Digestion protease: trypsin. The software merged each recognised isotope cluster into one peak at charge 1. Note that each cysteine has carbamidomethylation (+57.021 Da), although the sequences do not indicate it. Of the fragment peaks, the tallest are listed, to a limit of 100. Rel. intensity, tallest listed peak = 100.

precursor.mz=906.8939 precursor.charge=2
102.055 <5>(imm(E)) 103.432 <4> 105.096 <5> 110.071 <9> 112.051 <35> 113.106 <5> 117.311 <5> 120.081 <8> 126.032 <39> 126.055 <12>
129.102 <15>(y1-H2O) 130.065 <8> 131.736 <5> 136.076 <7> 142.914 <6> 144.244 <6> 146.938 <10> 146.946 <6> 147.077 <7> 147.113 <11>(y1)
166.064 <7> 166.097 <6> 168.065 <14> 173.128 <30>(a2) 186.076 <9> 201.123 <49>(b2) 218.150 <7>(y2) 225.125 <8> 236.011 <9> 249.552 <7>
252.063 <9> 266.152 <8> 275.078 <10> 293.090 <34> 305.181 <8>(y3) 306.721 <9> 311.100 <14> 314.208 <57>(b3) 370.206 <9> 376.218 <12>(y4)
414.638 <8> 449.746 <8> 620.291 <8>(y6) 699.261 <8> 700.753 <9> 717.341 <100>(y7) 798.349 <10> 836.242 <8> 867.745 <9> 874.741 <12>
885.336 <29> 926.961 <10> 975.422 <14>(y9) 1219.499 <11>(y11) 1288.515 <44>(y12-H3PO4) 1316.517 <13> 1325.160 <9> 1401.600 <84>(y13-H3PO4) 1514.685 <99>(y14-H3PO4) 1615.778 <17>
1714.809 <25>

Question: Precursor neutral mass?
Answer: A neutral mass of 1811.773 Da follows from (m/z − 1.00728) × 2.

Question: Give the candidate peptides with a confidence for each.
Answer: SLLLS(+79.97)DEEEPEDASAK (99%)

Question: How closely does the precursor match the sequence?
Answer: The calculated value is m/z 906.8930, and the resulting error is +1.0 ppm.

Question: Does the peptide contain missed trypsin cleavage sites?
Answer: None.

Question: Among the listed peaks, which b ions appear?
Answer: b2 and b3.